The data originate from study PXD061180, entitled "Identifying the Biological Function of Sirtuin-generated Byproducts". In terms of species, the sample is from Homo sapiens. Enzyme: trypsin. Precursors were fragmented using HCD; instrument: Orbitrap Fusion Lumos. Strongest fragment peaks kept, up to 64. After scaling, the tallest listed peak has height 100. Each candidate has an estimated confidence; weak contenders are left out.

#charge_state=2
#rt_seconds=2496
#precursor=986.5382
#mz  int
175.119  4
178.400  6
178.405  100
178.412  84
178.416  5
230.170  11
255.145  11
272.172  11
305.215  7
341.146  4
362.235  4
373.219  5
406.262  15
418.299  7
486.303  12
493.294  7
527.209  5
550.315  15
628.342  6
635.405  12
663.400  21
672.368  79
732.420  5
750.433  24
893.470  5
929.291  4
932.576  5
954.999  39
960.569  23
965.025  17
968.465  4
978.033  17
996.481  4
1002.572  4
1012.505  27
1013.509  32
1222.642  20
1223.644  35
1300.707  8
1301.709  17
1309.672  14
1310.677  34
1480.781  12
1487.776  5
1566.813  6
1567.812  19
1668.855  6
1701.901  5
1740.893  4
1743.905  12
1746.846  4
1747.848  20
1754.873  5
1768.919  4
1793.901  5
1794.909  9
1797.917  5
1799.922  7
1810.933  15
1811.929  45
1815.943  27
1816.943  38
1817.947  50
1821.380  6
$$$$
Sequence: [+304.2071]-TSGISPLPQDGELTPR
Estimated confidence: high
Modifications: a TMTpro tag on the N-terminus
Precursor mass error: +1.1 ppm
Explained intensity: 36%
Source protein: E3 ubiquitin-protein ligase RNF130 (RNF130, Q86XS8)
Protein positions: 359-374
Order taken from the database: P6-L7, P8-D10, G11-E12
Peak annotations: 175.119 -> y1 | 255.145 -> y2-NH3 | 272.172 -> y2 | 305.215 -> tag ion | 341.146 -> int. PQD | 373.219 -> y3 | 406.262 -> b1 | 486.303 -> y4 | 493.294 -> b2 | 527.209 -> int. PQDGE | 550.315 -> b3 | 635.405 -> a4 | 663.400 -> b4 | 672.368 -> y6 | 732.420 -> b5-H2O | 750.433 -> b5 | 932.576 -> a7 | 960.569 -> b7 | 978.033 -> parent-NH3^2 | 1012.505 -> y9 | 1013.509 -> y9 iso1 | 1222.642 -> y11 | 1300.707 -> b10 | 1309.672 -> y12 | 1566.813 -> y15